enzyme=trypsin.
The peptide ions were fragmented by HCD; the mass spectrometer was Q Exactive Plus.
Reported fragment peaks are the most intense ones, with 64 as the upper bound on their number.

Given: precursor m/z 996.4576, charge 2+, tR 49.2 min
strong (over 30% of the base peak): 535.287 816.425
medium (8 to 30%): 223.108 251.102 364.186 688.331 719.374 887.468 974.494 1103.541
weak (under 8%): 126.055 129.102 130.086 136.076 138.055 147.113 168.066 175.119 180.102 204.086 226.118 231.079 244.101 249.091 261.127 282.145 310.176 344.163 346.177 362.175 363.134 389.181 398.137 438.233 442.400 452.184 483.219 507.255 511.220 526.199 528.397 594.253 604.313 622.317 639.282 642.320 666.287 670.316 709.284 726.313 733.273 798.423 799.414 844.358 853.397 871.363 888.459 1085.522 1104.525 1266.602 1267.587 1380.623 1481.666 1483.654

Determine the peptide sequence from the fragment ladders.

In neutral form, the 2+ precursor at m/z 996.4576 has a mass of 1990.901 Da.

The y ladder begins at 19.018 (water plus a proton) and is read from the C-terminus:
y1 147.113: +128.095 = K
y2 310.176: +163.063 = Y
y3 438.233: +128.057 = Q
y4 535.287: +97.054 = P
y5 622.317: +87.030 = S
y6 719.374: +97.057 = P
y7 816.425: +97.051 = P
y8 887.468: +71.043 = A
y9 974.494: +87.026 = S
y10 1103.541: +129.047 = E
y11 1266.602: +163.061 = Y
End of the y ladder to MH+: 725.31 = an unresolved gap

b ladder, read from the N-terminal end, beginning with a proton (1.007):
b2 251.102: +250.095 = maybe S + Y; order not shown
b3 364.186: +113.084 = L/I
b4 511.220: +147.034 = M(+15.99)
b6 726.313: +215.093 = maybe N + T, or Q + S; order not shown

Putting the steps together: [250.095]LM(ox)[215.093]YESAPPSPQYK. This is not a full sequence. L is written for L/I.

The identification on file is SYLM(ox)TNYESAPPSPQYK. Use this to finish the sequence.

SY weighs 250.095, for the gap of 250.095.
TN weighs 215.091, for the gap of 215.093.
Calculated mass 1990.898 Da; observed 1990.901 Da.

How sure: near certain
Marked peaks:
129.10,y1-H2O
130.09,y1-NH3
136.08,imm Y
147.11,y1
223.11,a2
226.12,PQ internal
231.08,M(ox)T-H2O internal
249.09,M(ox)T internal
251.10,b2
261.13,LM(ox) internal
282.15,PPS internal
310.18,y2
344.16,LM(ox)T-H2O internal
346.18,b3-H2O
362.18,LM(ox)T internal
363.13,M(ox)TN internal
364.19,b3
389.18,PQY internal
438.23,y3
507.26,PPSPQ internal
511.22,b4
526.20,M(ox)TNY internal
535.29,y4
594.25,b5-H2O
604.31,y5-H2O
622.32,y5
670.32,PPSPQY internal
709.28,b6-NH3
719.37,y6
726.31,b6
798.42,y7-H2O
816.43,y7
871.36,b7-H2O
887.47,y8
974.49,y9
1085.52,y10-H2O
1103.54,y10
1266.60,y11
1380.62,y12
1481.67,y13